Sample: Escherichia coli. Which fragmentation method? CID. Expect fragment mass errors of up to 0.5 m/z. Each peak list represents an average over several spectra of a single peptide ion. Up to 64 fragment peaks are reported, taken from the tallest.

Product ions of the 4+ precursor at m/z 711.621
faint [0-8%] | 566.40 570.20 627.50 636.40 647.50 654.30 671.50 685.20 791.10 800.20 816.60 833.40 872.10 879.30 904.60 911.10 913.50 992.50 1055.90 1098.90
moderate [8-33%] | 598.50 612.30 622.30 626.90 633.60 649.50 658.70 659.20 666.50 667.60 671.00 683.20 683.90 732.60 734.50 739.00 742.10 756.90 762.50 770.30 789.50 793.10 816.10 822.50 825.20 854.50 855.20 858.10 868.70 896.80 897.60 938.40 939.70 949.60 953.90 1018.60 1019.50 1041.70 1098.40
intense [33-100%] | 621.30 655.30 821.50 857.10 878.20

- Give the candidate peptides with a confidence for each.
  1. LVADHLIAANLAGHDSHGIGM(ox)IPSYVR [high]

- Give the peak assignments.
  621.30: y_5+
734.50: y_6+
938.40: y_8+
793.10: y_14++
821.50: y_15++
857.10: y_16++
913.50: y_17++
1041.70: y_20++
1098.40: y_21++
878.20: y_25+++
649.50: b_6+
762.50: b_7+
833.40: b_8+
904.60: b_9+
1018.60: b_10+
800.20: b_16++
868.70: b_17++
655.30: b_20+++
622.30: y_5+ iso1
1019.50: b_10+ iso1

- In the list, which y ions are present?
  y5, y6, y8, y14, y15, y16, y17, y20, y21 and y25.

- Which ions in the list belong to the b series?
  b6, b7, b8, b9, b10, b16, b17 and b20.